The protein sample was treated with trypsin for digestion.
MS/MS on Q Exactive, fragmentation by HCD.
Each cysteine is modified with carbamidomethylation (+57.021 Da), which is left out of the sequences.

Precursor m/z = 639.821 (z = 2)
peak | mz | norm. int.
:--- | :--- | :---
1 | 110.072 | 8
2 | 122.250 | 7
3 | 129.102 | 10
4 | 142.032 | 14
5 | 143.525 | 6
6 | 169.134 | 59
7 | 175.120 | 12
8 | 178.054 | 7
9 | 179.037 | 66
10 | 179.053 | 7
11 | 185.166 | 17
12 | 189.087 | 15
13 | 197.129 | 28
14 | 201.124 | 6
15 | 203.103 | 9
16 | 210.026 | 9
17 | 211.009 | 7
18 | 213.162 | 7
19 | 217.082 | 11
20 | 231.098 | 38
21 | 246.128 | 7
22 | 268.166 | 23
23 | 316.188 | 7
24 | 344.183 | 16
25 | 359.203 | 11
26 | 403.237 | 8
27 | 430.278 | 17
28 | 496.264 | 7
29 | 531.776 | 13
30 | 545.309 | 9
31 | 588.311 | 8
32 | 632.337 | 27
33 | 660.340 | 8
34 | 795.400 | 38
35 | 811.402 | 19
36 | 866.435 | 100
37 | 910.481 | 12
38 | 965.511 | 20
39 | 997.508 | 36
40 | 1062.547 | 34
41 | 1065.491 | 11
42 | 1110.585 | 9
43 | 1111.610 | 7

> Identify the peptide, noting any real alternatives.
SEPVAYSDAALR
Match confidence: 99%

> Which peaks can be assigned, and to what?
* 175.120 = y1
* 430.278 = y4
* 545.309 = y5
* 632.337 = y6
* 795.400 = y7
* 866.435 = y8
* 965.511 = y9
* 1062.547 = y10
* 531.776 = y10^2
* 217.082 = b2
* 189.087 = a2
* 268.166 = int. PVA

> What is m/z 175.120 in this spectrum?
The ion observed at m/z 175.120 is y1. It represents the last residue (R), charge 1+.

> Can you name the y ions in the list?
y1, y4, y5, y6, y7, y8, y9 and y10.